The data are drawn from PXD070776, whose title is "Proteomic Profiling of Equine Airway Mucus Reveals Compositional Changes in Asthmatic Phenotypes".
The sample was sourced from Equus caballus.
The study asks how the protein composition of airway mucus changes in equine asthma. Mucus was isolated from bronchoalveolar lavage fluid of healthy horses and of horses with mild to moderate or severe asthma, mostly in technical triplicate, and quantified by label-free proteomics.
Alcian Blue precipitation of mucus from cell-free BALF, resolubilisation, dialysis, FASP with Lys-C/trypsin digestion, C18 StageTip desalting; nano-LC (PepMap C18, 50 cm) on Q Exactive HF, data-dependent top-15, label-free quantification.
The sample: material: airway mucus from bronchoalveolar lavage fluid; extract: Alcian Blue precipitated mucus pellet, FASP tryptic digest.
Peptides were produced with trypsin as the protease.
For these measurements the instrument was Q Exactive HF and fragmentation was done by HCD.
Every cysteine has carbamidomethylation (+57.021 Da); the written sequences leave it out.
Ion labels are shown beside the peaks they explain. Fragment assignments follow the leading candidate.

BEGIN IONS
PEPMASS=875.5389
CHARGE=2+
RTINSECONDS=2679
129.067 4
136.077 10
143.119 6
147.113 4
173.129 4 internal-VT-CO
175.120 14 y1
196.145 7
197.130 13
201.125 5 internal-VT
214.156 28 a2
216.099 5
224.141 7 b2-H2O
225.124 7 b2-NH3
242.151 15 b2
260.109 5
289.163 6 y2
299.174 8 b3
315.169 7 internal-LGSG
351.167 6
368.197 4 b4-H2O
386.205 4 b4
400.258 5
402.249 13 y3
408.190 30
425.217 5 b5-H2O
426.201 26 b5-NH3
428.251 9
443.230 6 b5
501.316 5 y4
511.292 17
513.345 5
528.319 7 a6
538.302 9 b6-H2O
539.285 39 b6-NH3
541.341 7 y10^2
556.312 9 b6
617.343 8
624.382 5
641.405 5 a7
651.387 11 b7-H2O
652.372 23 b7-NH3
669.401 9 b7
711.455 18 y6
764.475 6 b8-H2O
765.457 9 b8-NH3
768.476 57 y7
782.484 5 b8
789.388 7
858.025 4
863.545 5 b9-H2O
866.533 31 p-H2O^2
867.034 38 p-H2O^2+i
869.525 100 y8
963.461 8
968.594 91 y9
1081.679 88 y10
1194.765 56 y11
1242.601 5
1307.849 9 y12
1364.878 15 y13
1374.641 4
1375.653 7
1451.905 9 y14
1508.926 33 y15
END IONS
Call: QLGSGLLLVTGPLVLNR - firm, 99%
Modifications: none; Elemental formula: C79H140N22O22; Calculated monoisotopic mass: 1749.0513 Da; Mass error: +6.8 ppm; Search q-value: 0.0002; Residues whose order the peaks leave open: Q1-L2, P12-L13